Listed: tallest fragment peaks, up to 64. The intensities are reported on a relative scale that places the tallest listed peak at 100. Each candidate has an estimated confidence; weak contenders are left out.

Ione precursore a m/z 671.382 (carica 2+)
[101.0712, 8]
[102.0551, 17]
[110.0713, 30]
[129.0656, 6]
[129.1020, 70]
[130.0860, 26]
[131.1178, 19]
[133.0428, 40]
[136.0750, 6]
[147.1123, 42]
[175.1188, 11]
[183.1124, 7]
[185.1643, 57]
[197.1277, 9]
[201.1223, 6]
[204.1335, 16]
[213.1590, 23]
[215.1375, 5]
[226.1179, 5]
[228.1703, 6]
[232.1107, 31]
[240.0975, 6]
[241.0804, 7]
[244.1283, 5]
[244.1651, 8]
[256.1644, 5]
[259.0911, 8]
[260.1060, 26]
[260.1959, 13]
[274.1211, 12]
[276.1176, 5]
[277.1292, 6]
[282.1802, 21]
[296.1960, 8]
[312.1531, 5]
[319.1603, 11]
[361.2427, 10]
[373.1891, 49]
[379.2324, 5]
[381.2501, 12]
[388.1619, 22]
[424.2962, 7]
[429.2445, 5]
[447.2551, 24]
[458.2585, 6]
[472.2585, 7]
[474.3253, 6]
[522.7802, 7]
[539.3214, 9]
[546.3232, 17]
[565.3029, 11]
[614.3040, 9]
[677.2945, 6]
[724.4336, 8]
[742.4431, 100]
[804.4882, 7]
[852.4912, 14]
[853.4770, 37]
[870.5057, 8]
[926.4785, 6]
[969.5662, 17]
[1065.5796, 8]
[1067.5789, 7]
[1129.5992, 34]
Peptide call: VIC[+57.0215]VQPVVKDGK
Estimated confidence: confident
Formula: C59H104N16O17S | Theoretical neutral mass: 1340.7486 Da | Share of listed intensity explained: 72% | Backbone bonds with an ion: 9 of 11 | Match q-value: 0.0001 | Observed mass: 1340.749 Da
Explained peaks:
[101.0712, 8] [imm Q]
[102.0551, 17] [none]
[110.0713, 30] [none]
[129.0656, 6] [none]
[129.1020, 70] [y1-H2O]
[130.0860, 26] [y1-NH3]
[131.1178, 19] [none]
[133.0428, 40] [imm C(cam)]
[136.0750, 6] [none]
[147.1123, 42] [y1]
[175.1188, 11] [none]
[183.1124, 7] [none]
[185.1643, 57] [a2]
[197.1277, 9] [PV internal]
[201.1223, 6] [none]
[204.1335, 16] [y2]
[213.1590, 23] [b2]
[215.1375, 5] [none]
[226.1179, 5] [QP internal]
[228.1703, 6] [VK internal]
[232.1107, 31] [C[+57.0215]V-CO internal]
[240.0975, 6] [none]
[241.0804, 7] [none]
[244.1283, 5] [KD internal]
[244.1651, 8] [none]
[256.1644, 5] [none]
[259.0911, 8] [none]
[260.1060, 26] [C[+57.0215]V internal]
[260.1959, 13] [none]
[274.1211, 12] [IC[+57.0215] internal]
[276.1176, 5] [none]
[277.1292, 6] [none]
[282.1802, 21] [none]
[296.1960, 8] [PVV internal]
[312.1531, 5] [none]
[319.1603, 11] [y3]
[361.2427, 10] [none]
[373.1891, 49] [b3]
[379.2324, 5] [none]
[381.2501, 12] [none]
[388.1619, 22] [C[+57.0215]VQ internal]
[424.2962, 7] [none]
[429.2445, 5] [y4-H2O]
[447.2551, 24] [y4]
[458.2585, 6] [none]
[472.2585, 7] [b4]
[474.3253, 6] [none]
[522.7802, 7] [none]
[539.3214, 9] [none]
[546.3232, 17] [y5]
[565.3029, 11] [y10^2]
[614.3040, 9] [none]
[677.2945, 6] [none]
[724.4336, 8] [y7-H2O]
[742.4431, 100] [y7]
[804.4882, 7] [none]
[852.4912, 14] [y8-H2O]
[853.4770, 37] [y8-NH3]
[870.5057, 8] [y8]
[926.4785, 6] [none]
[969.5662, 17] [y9]
[1065.5796, 8] [none]
[1067.5789, 7] [none]
[1129.5992, 34] [y10]

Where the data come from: Proteolysis was carried out with trypsin.